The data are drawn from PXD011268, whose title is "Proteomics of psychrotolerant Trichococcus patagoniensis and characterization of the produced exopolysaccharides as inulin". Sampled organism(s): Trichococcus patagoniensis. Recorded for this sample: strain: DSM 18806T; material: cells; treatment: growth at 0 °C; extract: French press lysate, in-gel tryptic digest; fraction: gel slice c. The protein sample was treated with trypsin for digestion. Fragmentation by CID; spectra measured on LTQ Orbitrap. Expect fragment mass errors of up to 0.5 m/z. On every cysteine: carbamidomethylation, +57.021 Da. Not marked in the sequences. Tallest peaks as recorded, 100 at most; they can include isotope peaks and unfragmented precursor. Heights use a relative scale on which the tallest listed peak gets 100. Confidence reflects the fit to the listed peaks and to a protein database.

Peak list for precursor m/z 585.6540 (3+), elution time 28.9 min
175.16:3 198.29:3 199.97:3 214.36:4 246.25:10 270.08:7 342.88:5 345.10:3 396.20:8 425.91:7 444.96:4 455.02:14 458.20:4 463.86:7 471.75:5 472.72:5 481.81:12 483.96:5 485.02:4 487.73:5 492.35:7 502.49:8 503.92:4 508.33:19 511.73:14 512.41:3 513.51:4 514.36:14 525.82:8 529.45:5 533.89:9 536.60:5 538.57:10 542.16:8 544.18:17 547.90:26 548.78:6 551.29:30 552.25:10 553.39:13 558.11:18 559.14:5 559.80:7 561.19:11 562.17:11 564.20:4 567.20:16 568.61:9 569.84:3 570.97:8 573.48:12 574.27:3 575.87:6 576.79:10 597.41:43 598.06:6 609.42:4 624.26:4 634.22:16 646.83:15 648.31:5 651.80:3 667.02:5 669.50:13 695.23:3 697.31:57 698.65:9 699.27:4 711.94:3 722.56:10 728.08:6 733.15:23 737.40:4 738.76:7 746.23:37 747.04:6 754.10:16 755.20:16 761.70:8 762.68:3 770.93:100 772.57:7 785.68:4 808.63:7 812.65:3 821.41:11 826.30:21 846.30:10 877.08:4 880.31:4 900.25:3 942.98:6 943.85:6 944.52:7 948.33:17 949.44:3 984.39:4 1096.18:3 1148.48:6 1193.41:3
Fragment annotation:
246.25,y2 +VK
634.22,y6
733.15,y7 +V
846.30,y8 +L
492.35,y9++ +H
597.41,y11++ +PI
646.83,y12++ +V
697.31,y13++ +T
770.93,y14++ +M(+15.99)
514.36,y14+++
821.41,y15++ +T
772.57,b7
511.73,b9++ +HL
561.19,b10++ +V
544.18,b5-H2O
746.23,b14-H2O++
Peptide call: LTM(+15.99)TVPIHLVGSEDVK
Match confidence: confident
Mods: oxidation on M3; Chemical formula: C77H131N19O25S; Monoisotopic mass: 1753.9284 Da; Mass error: +6.7 ppm; Cleavages seen: 10 of 15; Measured neutral mass: 1753.940 Da